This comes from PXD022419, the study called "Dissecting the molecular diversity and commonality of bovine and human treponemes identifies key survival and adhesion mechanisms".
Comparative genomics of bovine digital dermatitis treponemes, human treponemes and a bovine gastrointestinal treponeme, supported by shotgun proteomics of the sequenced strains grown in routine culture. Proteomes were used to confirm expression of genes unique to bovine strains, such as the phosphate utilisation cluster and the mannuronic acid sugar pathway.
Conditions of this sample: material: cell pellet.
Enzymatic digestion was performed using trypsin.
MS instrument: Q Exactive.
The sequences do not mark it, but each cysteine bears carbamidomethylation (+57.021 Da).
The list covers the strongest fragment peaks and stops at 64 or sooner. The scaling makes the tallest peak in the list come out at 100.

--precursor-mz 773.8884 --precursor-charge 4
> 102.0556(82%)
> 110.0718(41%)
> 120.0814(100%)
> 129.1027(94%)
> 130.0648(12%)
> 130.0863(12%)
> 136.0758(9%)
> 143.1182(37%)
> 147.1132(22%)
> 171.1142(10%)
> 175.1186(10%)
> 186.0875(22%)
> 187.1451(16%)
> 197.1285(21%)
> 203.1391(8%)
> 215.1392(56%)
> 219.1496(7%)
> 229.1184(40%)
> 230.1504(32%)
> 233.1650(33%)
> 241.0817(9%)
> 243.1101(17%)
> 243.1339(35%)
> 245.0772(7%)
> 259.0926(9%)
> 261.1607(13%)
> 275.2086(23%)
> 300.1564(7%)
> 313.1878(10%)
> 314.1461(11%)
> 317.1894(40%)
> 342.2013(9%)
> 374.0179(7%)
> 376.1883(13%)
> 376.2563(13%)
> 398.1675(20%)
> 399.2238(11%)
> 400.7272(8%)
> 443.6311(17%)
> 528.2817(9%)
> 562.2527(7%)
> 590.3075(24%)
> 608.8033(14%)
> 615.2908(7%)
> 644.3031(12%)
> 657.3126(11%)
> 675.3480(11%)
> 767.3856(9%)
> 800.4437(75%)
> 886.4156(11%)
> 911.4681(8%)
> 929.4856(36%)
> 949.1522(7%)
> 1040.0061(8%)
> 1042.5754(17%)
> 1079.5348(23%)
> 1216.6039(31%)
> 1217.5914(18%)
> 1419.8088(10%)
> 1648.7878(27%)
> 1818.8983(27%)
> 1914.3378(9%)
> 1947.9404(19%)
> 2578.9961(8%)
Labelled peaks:
120.08 F immonium
129.10 y1-H2O
102.06 E immonium
215.14 b2
110.07 H immonium
1216.60 y10
1818.90 y16
1648.79 y14
275.21 y2
1079.53 y9
147.11 y1
197.13 b2-H2O
1947.94 y17
243.11 internal NAG
187.15 a2
608.80 y10^2
376.19 internal FVE
376.26 y3
130.09 y1-NH3
675.35 b7
886.42 b9-NH3
314.15 internal NAGA
528.28 b6
342.20 internal VEL
767.39 y13^2
300.16 internal EGI
Peptide: ITNAGAFVELEEGIDGFLHSDDISWTKK
Posterior probability: 90%
Other candidates: none found
Modifications: none
Intensity explained: 52%
Observed mass: 3091.524 Da
Residues the ladder does not order: I1-T2, N3-A6, V8-E11, G13-I14, G16-L18, S20-W25